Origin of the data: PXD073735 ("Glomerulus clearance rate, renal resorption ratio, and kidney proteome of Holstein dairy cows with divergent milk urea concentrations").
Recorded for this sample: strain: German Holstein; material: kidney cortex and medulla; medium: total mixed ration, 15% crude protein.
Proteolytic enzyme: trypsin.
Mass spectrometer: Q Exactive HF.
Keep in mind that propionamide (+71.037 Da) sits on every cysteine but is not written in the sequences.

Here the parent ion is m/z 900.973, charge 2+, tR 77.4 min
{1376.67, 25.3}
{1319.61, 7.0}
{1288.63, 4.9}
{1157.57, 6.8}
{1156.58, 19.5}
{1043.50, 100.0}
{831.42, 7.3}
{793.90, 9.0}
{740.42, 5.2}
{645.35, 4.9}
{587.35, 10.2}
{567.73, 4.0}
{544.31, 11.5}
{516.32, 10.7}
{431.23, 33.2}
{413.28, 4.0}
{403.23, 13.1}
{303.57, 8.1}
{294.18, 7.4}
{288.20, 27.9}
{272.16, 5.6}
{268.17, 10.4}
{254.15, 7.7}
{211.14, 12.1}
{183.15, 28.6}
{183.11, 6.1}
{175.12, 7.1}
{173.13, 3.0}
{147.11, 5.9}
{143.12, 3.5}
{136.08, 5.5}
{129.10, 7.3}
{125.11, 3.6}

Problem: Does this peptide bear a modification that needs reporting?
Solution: No modifications to list.

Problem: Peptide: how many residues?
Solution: Number of residues: 16.

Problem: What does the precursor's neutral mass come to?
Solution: Multiplying (m/z − 1.00728) by 2 gives a neutral mass of 1799.931 Da.

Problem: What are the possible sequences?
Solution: LTPIGYIPDEDALDLR [0.99]

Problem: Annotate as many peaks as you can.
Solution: {"136.08": "Y immonium", "175.12": "y1+", "183.15": "PI-CO internal", "211.14": "PI internal", "268.17": "PIG internal", "288.20": "y2+", "294.18": "b3-H2O+", "403.23": "y3+", "431.23": "PIGY internal", "516.32": "y4+", "544.31": "PIGYI internal", "587.35": "y5+", "645.35": "b6+", "740.42": "b7-H2O+", "793.90": "y14++", "831.42": "y7+", "1043.50": "y9+", "1156.58": "y10+", "1376.67": "y12+"}